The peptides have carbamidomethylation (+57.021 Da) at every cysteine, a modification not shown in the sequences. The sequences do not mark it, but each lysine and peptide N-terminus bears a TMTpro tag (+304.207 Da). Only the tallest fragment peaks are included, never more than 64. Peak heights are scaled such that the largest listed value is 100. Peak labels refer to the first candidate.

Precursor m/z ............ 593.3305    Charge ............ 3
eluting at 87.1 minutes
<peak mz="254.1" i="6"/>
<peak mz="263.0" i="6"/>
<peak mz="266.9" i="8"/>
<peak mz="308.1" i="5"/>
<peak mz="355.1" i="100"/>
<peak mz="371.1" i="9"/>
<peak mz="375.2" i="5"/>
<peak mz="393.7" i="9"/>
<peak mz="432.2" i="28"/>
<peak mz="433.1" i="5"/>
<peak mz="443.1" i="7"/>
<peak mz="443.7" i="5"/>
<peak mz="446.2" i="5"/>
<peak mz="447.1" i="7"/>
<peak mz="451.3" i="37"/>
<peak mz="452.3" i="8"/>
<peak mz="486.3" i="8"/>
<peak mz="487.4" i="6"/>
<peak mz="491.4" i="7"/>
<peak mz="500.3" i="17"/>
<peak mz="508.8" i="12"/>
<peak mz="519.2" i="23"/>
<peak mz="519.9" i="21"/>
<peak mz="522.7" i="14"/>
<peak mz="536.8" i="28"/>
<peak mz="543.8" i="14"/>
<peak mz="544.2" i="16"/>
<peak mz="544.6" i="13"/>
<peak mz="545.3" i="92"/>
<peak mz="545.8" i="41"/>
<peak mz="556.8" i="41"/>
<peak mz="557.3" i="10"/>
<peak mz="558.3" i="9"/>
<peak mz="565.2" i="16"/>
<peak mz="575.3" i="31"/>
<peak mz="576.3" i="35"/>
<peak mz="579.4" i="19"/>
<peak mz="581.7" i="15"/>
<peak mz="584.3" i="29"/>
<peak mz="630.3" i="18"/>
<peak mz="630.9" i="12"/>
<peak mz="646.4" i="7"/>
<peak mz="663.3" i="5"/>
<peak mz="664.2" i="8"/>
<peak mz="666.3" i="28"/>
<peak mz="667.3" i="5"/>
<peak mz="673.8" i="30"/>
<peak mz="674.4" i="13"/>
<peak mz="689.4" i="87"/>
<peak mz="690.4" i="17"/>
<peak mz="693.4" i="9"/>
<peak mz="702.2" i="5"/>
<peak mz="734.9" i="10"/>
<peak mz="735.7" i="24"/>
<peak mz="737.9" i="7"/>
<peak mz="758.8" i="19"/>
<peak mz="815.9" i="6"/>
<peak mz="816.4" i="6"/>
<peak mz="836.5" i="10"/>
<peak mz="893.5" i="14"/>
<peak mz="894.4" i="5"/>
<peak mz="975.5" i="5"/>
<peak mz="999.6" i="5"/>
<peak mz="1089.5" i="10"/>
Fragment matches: y3 = 375.2 | y4 = 432.2 | y5 = 519.2 | y6 = 666.3 | y8 = 836.5 | y9 = 893.5 | y11 = 1089.5 | y11^2+ = 545.3 | b3 = 576.3 | b4 = 689.4 | b8 = 999.6 | b8^2+ = 500.3 | b9^2+ = 556.8 | b11^2+ = 673.8 | b13^2+ = 737.9 | y10-NH3 = 975.5 | b12-H2O^2+ = 693.4 | y13^2+ or b10^2+ = 630.3 | y4 isotope = 433.1 | y6 isotope = 667.3 | b4 isotope = 690.4 | y9 isotope = 894.4
Best match: N(deam)VGIPVGGLFSGAER
Certainty: 0.75
Lower-ranked matches: none close

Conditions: Taxonomy: Streptomyces formicae. The sample: material: whole-cell biomass; medium: SFM agar; time: 5 days growth. Peptides were produced with trypsin as the protease. These are CID spectra acquired on Orbitrap Eclipse. Fragment masses are of low resolution, good to about 0.5 m/z.